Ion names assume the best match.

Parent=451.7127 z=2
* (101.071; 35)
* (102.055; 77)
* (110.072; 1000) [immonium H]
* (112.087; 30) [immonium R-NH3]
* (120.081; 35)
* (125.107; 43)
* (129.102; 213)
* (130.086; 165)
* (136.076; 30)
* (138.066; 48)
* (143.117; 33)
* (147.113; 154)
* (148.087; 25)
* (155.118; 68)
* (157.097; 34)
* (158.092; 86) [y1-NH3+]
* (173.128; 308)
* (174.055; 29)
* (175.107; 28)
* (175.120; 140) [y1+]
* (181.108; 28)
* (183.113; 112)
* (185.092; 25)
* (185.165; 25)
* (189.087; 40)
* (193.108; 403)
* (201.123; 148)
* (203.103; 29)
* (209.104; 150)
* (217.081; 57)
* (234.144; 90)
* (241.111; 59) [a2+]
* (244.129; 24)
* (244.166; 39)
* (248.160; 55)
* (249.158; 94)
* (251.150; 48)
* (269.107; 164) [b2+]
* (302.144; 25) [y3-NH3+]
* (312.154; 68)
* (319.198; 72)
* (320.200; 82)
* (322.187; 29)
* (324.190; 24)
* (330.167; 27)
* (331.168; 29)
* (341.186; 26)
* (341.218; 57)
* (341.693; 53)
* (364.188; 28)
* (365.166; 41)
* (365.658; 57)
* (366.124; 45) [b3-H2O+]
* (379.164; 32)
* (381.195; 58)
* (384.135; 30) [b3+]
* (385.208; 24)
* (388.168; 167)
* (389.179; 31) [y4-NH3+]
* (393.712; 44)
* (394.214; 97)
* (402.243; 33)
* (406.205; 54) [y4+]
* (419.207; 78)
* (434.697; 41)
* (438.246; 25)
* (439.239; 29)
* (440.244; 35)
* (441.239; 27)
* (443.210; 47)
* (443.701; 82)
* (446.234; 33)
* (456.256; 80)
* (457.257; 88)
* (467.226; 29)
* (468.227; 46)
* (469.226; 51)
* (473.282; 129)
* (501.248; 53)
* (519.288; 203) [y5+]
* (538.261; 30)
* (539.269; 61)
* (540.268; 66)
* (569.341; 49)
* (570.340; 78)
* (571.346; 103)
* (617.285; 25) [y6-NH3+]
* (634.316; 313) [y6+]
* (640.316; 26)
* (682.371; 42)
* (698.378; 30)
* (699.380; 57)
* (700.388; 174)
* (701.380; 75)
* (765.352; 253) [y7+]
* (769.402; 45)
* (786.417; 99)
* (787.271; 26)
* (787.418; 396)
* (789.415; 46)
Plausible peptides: {"HMDLSSGR": 0.99}
PTMs: none; Precursor mass error: +3.6 ppm; Explained intensity: 29%; Bond coverage: 5 of 7; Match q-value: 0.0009; Organism: Salmo salar; Neutral mass: 901.411 Da; Order not shown by the fragments: S5-G7

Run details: Species of origin: Salmo salar. Conditions of this sample: material: blood serum. Protease for the digest: trypsin. Acquired on Q Exactive with HCD.